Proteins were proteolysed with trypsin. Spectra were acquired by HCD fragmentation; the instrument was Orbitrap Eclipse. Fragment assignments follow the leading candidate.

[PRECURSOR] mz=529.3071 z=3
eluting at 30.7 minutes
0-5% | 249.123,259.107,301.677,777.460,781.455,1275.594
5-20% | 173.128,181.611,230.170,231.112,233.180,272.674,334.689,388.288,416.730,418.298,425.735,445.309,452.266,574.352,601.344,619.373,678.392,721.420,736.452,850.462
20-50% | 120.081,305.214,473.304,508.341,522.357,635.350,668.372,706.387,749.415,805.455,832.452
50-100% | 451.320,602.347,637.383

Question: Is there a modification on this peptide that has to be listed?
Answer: Yes, as follows: a TMTpro tag on the N-terminus, carbamidomethylation on C2, carbamidomethylation on C7 and a TMTpro tag on K9.

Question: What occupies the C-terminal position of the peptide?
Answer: K = lysine.

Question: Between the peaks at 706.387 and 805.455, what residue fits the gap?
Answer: The two peaks differ by 99.068; this matches valine (V), residue mass 99.068.

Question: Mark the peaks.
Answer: 305.214: intact tag, 334.689: y3^2+, 418.298: b1, 451.320: y1, 508.341: y2, 635.350: b3, 668.372: y3, 678.392: a4, 706.387: b4, 777.460: a5, 781.455: y4, 805.455: b5

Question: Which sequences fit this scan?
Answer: (+304.21)-LC(+57.02)GAVIC(+57.02)GK(+304.21)
How sure: 0.99
Other candidates: -
Another precursor seems to contribute: (+304.21)-PAEFTVDAK(+304.21) [z=3] - 473.304: b2, 522.357: y2, 602.347: b3, 637.383: y3, 736.452: y4, 749.415: b4, 850.462: b5